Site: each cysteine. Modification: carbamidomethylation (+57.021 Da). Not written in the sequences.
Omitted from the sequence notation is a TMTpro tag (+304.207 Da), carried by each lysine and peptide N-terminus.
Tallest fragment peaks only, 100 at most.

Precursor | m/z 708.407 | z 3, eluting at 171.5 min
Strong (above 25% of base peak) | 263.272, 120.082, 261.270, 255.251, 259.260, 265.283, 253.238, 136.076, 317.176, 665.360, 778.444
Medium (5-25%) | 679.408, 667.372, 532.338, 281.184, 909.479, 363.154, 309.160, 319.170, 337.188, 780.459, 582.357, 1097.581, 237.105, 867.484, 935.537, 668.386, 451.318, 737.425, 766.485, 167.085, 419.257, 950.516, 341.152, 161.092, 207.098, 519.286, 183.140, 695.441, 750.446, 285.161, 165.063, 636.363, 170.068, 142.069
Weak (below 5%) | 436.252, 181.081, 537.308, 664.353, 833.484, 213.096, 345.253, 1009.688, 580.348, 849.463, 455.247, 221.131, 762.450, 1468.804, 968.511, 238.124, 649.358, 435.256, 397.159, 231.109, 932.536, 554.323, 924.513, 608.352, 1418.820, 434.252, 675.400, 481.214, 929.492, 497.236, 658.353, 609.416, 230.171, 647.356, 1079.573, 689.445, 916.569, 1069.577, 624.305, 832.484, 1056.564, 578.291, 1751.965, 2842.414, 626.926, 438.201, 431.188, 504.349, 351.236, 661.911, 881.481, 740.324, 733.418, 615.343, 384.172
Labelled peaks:
ion	m/z
y1 +K	451.318
y2 +M	582.357
y3 +L	695.441
y4 +A	766.485
b2 +FQ	580.348
b3 +S	667.372
b4 +I	780.459
b5 +S	867.484
b7 +TE	1097.581
b3-H2O	649.358
b4-H2O	762.450
b5-H2O	849.463
b6-H2O	950.516
b7-H2O	1079.573
a7	1069.577
imm F	120.082
Putative peptide: FQSISTEFLALMK
Reliability: 0.99
Elemental formula: C86[13C]14H161N17[15N]4O26S
Calculated mass: 2122.1993 Da
Bond coverage: 9 of 12
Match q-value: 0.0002
Order taken from the database: F1-Q2, T6-E7, F8-L9

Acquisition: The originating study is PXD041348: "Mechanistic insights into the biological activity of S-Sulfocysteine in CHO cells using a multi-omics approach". The origin of the sample is Cricetulus griseus. Experimental condition: run type: fraction series; strain: CHO-K1 GS; material: cells; extract: tryptic peptides, high pH reversed-phase fraction; fraction: fraction 4. The peptides come from proteins digested with trypsin. Mass spectrometer: timsTOF Pro.